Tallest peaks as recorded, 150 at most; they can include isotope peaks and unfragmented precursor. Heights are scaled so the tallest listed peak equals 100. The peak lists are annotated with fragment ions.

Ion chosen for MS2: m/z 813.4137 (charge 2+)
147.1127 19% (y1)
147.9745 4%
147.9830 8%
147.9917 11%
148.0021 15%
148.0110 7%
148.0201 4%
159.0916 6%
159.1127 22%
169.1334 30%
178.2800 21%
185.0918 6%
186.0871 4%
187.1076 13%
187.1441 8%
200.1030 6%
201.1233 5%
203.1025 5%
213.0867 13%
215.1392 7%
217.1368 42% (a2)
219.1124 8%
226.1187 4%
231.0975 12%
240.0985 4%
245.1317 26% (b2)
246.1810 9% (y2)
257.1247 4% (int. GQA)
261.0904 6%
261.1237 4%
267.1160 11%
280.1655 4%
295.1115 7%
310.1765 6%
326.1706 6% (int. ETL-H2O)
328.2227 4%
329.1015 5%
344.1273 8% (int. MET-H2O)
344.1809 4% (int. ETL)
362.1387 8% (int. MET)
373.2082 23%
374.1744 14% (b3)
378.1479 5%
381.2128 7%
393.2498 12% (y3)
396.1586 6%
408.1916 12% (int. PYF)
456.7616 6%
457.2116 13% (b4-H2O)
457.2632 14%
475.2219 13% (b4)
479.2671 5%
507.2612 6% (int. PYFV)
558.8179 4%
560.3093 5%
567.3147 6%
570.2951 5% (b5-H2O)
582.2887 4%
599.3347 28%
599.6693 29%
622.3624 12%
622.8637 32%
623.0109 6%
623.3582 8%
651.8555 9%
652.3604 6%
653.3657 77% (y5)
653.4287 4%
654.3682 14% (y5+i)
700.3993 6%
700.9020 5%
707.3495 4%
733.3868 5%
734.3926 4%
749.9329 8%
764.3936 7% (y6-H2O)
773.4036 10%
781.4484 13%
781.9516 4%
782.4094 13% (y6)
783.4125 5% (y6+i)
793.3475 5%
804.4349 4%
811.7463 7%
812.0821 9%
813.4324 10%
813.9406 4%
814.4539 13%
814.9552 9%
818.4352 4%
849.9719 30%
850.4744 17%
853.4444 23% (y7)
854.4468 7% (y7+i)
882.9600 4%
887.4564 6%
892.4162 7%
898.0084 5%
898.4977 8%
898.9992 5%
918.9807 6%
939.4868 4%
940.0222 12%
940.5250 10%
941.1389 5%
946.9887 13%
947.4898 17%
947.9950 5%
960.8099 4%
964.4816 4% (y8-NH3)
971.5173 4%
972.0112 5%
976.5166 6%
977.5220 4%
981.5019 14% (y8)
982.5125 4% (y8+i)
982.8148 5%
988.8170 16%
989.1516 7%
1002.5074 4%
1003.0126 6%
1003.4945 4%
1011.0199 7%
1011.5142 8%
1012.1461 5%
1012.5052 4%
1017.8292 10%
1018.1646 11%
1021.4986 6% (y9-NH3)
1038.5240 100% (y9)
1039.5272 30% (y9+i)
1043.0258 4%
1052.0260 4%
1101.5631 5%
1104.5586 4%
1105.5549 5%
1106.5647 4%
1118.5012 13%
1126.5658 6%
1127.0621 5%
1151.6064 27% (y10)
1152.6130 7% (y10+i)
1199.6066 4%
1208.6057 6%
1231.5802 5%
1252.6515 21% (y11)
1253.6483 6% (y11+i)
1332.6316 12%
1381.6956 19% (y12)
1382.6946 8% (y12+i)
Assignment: LMETLGQAEPYFVK
Estimated confidence: firm
Also possible: none close
Calculated mass: 1624.8171 Da
Precursor error: -2.6 ppm
Cleavages seen: 11 of 13
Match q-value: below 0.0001
Neutral mass: 1624.813 Da
Residues whose order the peaks leave open: L1-M2, P10-Y11

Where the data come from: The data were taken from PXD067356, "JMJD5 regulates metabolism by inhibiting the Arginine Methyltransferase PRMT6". Species listed for the study: Homo sapiens and Mus musculus. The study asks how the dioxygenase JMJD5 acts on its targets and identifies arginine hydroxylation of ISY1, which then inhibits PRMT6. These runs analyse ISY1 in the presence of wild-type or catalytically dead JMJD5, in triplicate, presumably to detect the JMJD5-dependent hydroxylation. Recorded for this sample: genotype: JMJD5 catalytically dead mutant. The peptides result from digestion with trypsin. The mass spectrometer used was Orbitrap Fusion Lumos, with HCD as the fragmentation method.